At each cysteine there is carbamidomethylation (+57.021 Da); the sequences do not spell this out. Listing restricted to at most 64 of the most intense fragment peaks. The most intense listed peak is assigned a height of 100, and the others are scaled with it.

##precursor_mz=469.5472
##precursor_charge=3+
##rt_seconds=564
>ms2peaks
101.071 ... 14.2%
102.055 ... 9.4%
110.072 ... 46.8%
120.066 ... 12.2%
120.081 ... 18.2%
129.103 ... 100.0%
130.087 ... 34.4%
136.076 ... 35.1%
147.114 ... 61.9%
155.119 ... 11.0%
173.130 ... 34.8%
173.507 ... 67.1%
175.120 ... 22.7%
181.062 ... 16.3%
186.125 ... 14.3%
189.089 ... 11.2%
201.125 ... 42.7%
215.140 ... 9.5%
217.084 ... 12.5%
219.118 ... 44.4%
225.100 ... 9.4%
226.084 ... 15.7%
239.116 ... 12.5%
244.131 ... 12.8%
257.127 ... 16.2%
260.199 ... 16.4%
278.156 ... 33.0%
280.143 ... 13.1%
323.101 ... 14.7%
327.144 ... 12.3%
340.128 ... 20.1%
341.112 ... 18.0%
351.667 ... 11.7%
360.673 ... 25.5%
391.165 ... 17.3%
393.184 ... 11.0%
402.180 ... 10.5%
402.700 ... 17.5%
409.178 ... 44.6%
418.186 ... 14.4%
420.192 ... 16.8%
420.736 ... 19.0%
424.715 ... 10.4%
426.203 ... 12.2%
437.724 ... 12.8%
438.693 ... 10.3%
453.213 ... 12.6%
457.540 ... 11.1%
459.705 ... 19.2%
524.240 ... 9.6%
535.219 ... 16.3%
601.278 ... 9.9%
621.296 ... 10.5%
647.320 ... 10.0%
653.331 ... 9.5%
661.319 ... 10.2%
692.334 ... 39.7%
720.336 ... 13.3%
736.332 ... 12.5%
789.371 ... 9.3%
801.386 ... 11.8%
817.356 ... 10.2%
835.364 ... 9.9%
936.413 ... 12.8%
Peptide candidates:
* QNDITDGKDYHT [0.99]
Molecular formula: C58H87N17O24
Error: +6.2 ppm
Bonds covered: 7 of 11
Fragment matches: a1 101.071, y1-18 102.055, Imm-H 110.072, y1 120.066, Imm-Y 136.076, b2-18 225.100, b2-17 226.084, y2-18 239.116, y2 257.127, b3-18 340.128, b3-17 341.112, y6-18(2+) 351.667, y6(2+) 360.673, y3-18 402.180, y7-18(2+) 409.178, y7(2+) 418.186, y3 420.192, b4-18 453.213, y8-18(2+) 459.705, y4 535.219, y6 720.336, y7-18 817.356, y7 835.364, y8 936.413

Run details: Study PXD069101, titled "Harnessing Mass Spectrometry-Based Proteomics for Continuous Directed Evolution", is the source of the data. The sample was obtained from Saccharomyces cerevisiae. The sample: method: nano C18 LC, Orbitrap Fusion DDA, label-free. Digestion was done with trypsin. Spectra were acquired by HCD fragmentation.